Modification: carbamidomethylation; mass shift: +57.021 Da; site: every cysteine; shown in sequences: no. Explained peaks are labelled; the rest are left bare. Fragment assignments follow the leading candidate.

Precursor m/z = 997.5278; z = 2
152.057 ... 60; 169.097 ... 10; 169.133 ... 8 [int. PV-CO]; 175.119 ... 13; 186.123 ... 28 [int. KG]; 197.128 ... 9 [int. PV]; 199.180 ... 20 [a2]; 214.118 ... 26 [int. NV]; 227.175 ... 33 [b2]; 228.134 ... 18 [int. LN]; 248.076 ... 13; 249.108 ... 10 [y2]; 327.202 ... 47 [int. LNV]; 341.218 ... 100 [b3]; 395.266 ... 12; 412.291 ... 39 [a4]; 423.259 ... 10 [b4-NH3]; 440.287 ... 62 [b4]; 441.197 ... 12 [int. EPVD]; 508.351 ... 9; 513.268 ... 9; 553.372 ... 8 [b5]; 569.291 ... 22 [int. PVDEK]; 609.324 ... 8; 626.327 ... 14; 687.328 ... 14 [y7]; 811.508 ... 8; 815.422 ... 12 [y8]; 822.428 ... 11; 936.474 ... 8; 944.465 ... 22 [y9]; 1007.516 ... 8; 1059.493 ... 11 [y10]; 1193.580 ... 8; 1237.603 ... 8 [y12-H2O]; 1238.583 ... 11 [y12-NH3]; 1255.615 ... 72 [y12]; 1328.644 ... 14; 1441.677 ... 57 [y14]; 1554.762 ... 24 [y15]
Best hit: ILNVIGEPVDEKGPVNATE (prob. 99%)
Modified residues: none
Monoisotopic mass: 1993.0368 Da
Error: +2.1 ppm
Share of listed intensity explained: 77%
Protein: ATP synthase subunit beta (atpD, Q5LNP1)
Order not shown by the fragments: G6-E7, P8-V9, G13-A17, T18-E19

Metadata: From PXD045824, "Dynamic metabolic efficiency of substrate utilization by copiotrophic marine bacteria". Organisms in this study: Alteromonas macleodii and Ruegeria pomeroyi DSS-3. Conditions of this sample: strain: DSS-3; material: cells; medium: glucose + acetate. Enzyme: trypsin. Note that the instrument was Orbitrap Fusion.